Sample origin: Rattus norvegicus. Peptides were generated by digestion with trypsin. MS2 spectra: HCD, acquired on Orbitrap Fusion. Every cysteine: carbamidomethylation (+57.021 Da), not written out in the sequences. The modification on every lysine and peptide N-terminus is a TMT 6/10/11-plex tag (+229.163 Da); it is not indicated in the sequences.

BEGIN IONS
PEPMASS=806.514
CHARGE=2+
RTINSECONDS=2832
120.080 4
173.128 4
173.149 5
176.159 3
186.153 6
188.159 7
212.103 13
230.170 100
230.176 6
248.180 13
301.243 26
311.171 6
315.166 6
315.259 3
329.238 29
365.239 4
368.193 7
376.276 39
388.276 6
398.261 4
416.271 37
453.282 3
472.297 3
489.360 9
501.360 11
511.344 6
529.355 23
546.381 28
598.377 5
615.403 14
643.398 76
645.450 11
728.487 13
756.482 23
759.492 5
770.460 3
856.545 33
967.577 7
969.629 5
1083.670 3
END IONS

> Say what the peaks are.
y1 +K at 376.276, y2 +I at 489.360, y3 +G at 546.381, y4 +V at 645.450, y5 +N at 759.492, y6 +P at 856.545, y7 +L at 969.629, y8 +N at 1083.670, b1 +V at 329.238, b2 +S at 416.271, b3 +L at 529.355, b4 +N at 643.398, b5 +L at 756.482, b7 +PN at 967.577, b2-H2O at 398.261, b3-H2O at 511.344, a1 at 301.243, a2 at 388.276, a3 at 501.360, a4 at 615.403, a5 at 728.487, internal PN at 212.103, internal PNV at 311.171, internal SLN at 315.166, internal PNVG at 368.193, tag ion at 230.170

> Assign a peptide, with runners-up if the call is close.
VSLNLPNVGIK [99%]

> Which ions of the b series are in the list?
b1, b2, b3, b4, b5 and b7.